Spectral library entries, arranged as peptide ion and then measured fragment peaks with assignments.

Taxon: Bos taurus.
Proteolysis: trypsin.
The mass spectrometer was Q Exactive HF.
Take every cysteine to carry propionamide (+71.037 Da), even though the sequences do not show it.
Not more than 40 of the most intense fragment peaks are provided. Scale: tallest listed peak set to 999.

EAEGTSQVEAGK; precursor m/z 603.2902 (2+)
102.056 = 583 a1 | 129.103 = 308 y1-18
130.051 = 222 | 147.114 = 477 y1
148.140 = 193 | 155.083 = 342
173.093 = 701 a2 | 175.119 = 331
183.078 = 734 b2-18 | 187.073 = 427 int. EG
201.089 = 744 b2 | 204.136 = 718 y2
212.964 = 572 | 216.101 = 232 int. SQ
233.308 = 190 | 270.113 = 217
275.174 = 696 y3 | 312.122 = 392 b3-18
361.211 = 259 | 404.216 = 620 y4
428.198 = 243 | 452.183 = 280
503.287 = 372 y5 | 718.378 = 999 y7
819.425 = 287 y8 | 876.438 = 583
983.779 = 245 | 987.471 = 234 y10-18
1005.506 = 298 | 1102.127 = 223
P(correct): 90%

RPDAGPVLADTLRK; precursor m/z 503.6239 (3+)
120.081 = 457 | 129.102 = 263 y1-18
136.076 = 331 | 143.118 = 457
147.113 = 100 y1 | 157.134 = 145 int. LA-28
169.134 = 97 | 171.113 = 221
173.092 = 124 | 175.119 = 189
185.129 = 180 int. LA | 187.072 = 98 int. DA
219.149 = 322 | 247.144 = 110
259.177 = 87 y4^2 | 284.198 = 137
297.654 = 432 b6^2 | 299.061 = 111
333.191 = 89 | 346.183 = 113
352.209 = 170 y6^2 | 403.225 = 99
403.728 = 133 b8^2 | 497.246 = 739 b5
517.347 = 238 y4 | 558.289 = 296
559.292 = 374 | 587.286 = 245
632.371 = 549 y5 | 633.275 = 89
651.289 = 267 | 665.375 = 221 a7
693.369 = 999 b7 | 703.409 = 770 y6
758.403 = 155 | 759.410 = 324
806.448 = 207 b8 | 816.503 = 333 y7
837.390 = 88 | 906.471 = 93
P(correct): 99%